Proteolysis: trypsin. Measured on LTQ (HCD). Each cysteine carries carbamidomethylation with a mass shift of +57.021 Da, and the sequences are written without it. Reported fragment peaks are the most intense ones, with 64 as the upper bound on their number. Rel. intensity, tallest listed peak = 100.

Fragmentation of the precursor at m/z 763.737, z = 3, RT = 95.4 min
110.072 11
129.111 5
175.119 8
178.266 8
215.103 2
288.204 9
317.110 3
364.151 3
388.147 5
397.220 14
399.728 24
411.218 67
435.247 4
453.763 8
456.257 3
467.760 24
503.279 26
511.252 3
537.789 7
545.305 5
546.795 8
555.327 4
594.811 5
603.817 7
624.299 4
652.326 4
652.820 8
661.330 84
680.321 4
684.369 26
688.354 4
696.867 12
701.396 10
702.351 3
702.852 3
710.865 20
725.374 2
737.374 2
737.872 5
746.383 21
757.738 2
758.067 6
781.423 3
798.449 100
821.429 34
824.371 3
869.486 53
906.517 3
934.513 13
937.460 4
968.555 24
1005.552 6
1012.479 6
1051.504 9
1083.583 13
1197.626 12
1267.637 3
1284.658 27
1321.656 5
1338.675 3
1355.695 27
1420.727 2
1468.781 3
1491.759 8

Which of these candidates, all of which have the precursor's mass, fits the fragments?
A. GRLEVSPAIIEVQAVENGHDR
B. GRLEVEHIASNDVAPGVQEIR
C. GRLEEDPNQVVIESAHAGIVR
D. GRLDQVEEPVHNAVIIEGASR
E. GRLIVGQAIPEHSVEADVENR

Candidate B: GRLEVEHIASNDVAPGVQEIR.

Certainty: 0.99
Peak annotations: 175.119 (y1) | 288.204 (y2) | 545.305 (y4) | 701.396 (y6) | 798.449 (y7) | 399.728 (y7²⁺) | 869.486 (y8) | 435.247 (y8²⁺) | 968.555 (y9) | 1083.583 (y10) | 1197.626 (y11) | 1284.658 (y12) | 1355.695 (y13) | 1468.781 (y14) | 456.257 (b4) | 555.327 (b5) | 684.369 (b6) | 821.429 (b7) | 411.218 (b7²⁺) | 934.513 (b8) | 467.760 (b8²⁺) | 1005.552 (b9) | 503.279 (b9²⁺) | 546.795 (b10²⁺) | 603.817 (b11²⁺) | 1321.656 (b12) | 661.330 (b12²⁺) | 1420.727 (b13) | 710.865 (b13²⁺) | 1491.759 (b14) | 746.383 (b14²⁺) | 781.423 (y7-NH3) | 1267.637 (y12-NH3) | 1338.675 (y13-NH3) | 537.789 (b10-H2O²⁺) | 594.811 (b11-H2O²⁺) | 652.326 (b12-H2O²⁺) | 652.820 (b12-NH3²⁺) | 702.351 (b13-NH3²⁺) | 737.374 (b14-H2O²⁺) | 737.872 (b14-NH3²⁺) | 906.517 (a8) | 757.738 (parent-H2O³⁺) | 758.067 (parent-NH3³⁺) | 215.103 (DV internal) | 317.110 (SND internal) | 388.147 (ASND internal) | 511.252 (PGVQE internal) | 110.072 (imm. H) | 702.852 (b13-NH3²⁺+i)